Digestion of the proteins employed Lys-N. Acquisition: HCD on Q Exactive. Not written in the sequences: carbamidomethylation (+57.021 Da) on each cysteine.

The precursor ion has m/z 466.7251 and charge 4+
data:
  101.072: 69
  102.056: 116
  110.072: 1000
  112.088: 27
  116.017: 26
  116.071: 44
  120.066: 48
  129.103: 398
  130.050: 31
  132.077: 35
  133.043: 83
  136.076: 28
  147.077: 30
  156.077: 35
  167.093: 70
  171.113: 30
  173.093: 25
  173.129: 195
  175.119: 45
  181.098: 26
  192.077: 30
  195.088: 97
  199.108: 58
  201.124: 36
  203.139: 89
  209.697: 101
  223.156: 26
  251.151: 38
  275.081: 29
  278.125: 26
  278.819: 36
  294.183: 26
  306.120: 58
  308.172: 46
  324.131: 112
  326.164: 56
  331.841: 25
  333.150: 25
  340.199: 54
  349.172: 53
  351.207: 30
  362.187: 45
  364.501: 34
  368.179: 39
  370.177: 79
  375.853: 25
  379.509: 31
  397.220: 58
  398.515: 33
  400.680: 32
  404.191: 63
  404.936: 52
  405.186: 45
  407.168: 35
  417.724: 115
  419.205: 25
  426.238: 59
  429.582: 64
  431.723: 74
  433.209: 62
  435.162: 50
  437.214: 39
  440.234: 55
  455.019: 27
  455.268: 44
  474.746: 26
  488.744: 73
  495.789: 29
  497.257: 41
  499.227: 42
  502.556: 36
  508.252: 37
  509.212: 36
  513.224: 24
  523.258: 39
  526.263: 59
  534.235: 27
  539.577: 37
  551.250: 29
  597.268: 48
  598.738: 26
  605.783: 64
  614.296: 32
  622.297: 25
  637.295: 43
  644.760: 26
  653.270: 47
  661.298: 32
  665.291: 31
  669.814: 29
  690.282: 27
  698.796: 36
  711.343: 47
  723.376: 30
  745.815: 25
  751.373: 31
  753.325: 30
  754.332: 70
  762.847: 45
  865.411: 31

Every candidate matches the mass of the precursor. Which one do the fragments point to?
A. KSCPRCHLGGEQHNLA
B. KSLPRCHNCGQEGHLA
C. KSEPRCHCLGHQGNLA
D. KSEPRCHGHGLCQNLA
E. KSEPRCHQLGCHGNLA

Best fit: B
b and y ions matched to peaks: 2 for A, 12 for B, 2 for C, 2 for D and 2 for E.

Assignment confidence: 99%
Annotated peaks:
- immonium Q, 101.072
- immonium E, 102.056
- immonium H, 110.072
- immonium R-NH3, 112.088
- immonium C(cam), 133.043
- b2-NH3, 199.108
- y2, 203.139
- int EGH-H2O, 306.120
- int GHL, 308.172
- int EGH, 324.131
- b8(3+), 331.841
- y3, 340.199
- y4, 397.220
- b10(3+), 404.191
- b7-NH3(2+), 431.723
- int EGHL, 437.214
- b7(2+), 440.234
- b8-NH3(2+), 488.744
- b8(2+), 497.257
- y5-H2O, 508.252
- y5, 526.263
- int PRCH, 551.250
- b10-NH3(2+), 597.268
- b10(2+), 605.783
- y6-NH3, 637.295
- b11-NH3(2+), 661.298
- int PRCHN, 665.291
- b11(2+), 669.814
- y7, 711.343
- b13-NH3(2+), 754.332
- b13(2+), 762.847